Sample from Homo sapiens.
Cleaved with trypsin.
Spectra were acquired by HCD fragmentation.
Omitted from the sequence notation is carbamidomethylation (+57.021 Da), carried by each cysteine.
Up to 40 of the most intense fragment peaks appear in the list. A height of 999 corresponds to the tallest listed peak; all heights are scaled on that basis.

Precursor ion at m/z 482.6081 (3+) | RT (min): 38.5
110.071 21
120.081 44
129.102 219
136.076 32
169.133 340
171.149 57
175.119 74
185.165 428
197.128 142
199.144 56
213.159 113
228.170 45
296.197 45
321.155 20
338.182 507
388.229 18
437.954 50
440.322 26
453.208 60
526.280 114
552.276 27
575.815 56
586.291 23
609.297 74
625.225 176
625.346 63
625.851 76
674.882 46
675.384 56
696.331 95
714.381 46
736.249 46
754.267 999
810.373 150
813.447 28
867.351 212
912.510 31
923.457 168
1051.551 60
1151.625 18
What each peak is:
* 175.119 = y1
* 338.182 = y2
* 453.208 = y3
* 552.276 = y4
* 609.297 = y5
* 696.331 = y6
* 810.373 = y7
* 923.457 = y8
* 1051.551 = y9
* 526.280 = y9^2
* 575.815 = y10^2
* 625.346 = y11^2
* 674.882 = y12^2
* 197.128 = b2
* 296.197 = b3
* 321.155 = y2-NH3
* 169.133 = a2
* 171.149 = int VV-CO
* 199.144 = int VV
* 228.170 = int VK
* 440.322 = int VVKL
* 136.076 = immonium Y
* 625.851 = y11^2 M+1
* 675.384 = y12^2 M+1
Call: PVVVKLNSGVDYR
Confidence: near certain
Other contenders: none
Precursor mass error: -0.9 ppm
Protein: U6 snRNA-associated Sm-like protein LSm6 (LSM6, P62312)
Location: 19-31
Measured neutral mass: 1444.802 Da
Order not fixed by the main ion series: none